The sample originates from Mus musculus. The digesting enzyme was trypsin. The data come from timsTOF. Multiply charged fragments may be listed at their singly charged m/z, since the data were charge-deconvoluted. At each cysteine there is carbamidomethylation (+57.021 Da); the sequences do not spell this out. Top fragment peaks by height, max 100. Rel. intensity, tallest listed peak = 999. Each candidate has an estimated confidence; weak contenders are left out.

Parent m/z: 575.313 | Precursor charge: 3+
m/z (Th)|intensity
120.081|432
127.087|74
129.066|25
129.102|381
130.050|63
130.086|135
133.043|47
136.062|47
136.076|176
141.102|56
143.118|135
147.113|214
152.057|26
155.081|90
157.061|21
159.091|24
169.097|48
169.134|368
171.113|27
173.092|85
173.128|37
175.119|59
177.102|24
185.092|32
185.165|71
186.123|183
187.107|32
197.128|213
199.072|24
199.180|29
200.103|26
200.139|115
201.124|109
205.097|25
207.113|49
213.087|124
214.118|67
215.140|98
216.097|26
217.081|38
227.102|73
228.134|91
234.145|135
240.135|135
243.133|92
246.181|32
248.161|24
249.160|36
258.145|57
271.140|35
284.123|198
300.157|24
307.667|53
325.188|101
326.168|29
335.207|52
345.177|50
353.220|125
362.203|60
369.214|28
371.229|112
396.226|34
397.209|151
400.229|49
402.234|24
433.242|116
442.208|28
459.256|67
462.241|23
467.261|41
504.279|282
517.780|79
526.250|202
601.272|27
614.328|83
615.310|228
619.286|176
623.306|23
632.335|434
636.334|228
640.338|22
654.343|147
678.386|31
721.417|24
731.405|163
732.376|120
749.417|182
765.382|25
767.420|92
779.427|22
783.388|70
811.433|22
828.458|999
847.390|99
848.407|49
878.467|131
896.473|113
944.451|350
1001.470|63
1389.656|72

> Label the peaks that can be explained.
y8 at 828.458 | y6 at 632.335 | y1-H2O at 129.102 | int. PV-CO at 169.134 | y5 at 504.279 | b6-H2O at 636.334 | y6-NH3 at 615.310 | y1 at 147.113 | int. PV at 197.128 | int. PGELE at 526.250 | int. PGE at 284.123 | b7-H2O at 749.417 | y7 at 731.405 | int. LPGE at 397.209 | b6 at 654.343 | y2 at 234.145 | b2-H2O at 240.135 | y1-NH3 at 130.086 | b8-H2O at 878.467 | b3-H2O at 353.220 | y4 at 433.242 | int. VQ-CO at 200.139 | b8 at 896.473 | b3 at 371.229 | int. PVQ at 325.188 | int. EL-CO at 215.140 | int. EL at 243.133 | int. VQ at 228.134 | int. PG at 155.081 | y3-NH3++ at 173.092 | y6-H2O at 614.328 | int. PG-CO at 127.087 | int. EP at 227.102 | y3 at 362.203 | b2 at 258.145 | y6-H2O++ at 307.667 | y3-NH3 at 345.177 | int. PVQAA at 467.261 | int. QAA at 271.140 | int. PVQA at 396.226 | int. QS at 216.097 | int. QA at 200.103 | int. GEL at 300.157 | int. PGELEP at 623.306 | y8-NH3 at 811.433

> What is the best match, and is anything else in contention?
{"EKLPGELEPVQAAQSK": "confident"}

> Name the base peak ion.
At m/z 828.458 the ion is y8, which denotes the last 8 residues (PVQAAQSK), charge 1+.

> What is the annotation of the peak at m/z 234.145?
m/z: 234.145 | Ion: y2 | Description: the last 2 residues (SK), charge 1+

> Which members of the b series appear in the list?
b2, b3, b6 and b8.

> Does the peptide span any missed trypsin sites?
Yes, 1; the enzyme did not cut after K2.